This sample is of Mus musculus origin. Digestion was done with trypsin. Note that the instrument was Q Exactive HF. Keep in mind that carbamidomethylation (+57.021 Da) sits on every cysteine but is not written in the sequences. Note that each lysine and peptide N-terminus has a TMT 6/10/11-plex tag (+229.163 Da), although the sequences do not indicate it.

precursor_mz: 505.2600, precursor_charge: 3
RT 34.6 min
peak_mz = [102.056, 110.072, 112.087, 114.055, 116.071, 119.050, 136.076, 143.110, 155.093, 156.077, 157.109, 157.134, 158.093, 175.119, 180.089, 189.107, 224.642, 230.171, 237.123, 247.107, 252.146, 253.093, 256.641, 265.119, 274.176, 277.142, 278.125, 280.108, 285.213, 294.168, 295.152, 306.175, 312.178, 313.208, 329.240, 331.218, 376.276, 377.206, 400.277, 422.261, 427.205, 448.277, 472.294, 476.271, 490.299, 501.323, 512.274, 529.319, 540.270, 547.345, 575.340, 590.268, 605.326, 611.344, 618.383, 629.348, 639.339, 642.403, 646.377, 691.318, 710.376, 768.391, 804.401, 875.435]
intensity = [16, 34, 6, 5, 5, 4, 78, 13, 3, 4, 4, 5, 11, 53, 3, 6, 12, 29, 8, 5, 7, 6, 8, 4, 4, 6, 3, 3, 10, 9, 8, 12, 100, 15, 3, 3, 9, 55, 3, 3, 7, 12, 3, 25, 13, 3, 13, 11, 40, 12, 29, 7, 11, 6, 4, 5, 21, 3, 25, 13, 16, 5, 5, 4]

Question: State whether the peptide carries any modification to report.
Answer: Yes, the peptide bears oxidation on M1.

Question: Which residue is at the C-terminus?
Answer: Arginine [R].

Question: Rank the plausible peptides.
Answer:
* M(ox)YVALTYDHR: 99%

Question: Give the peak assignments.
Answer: 110.072: imm. H | 112.087: imm. R-NH3 | 136.076: imm. Y | 157.109: y1-H2O | 158.093: y1-NH3 | 175.119: y1 | 230.171: cleaved tag | 237.123: internal TY-CO | 247.107: internal TY-H2O | 253.093: internal DH | 265.119: internal TY | 294.168: y2-H2O | 295.152: y2-NH3 | 312.178: y2 | 377.206: b1 | 427.205: y3 | 476.271: b2-CH4SO | 512.274: a2 | 540.270: b2 | 575.340: b3-CH4SO | 590.268: y4 | 611.344: a3 | 639.339: b3 | 646.377: b4-CH4SO | 691.318: y5 | 710.376: b4 | 804.401: y6 | 875.435: y7

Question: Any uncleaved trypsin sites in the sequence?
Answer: No site was missed.

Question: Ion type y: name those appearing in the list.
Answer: y1, y2, y3, y4, y5, y6 and y7.

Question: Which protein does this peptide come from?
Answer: Dihydrolipoyllysine-residue succinyltransferase component of 2-oxoglutarate dehydrogenase complex, mitochondrial (Dlst, Q9D2G2), residues 417 to 426.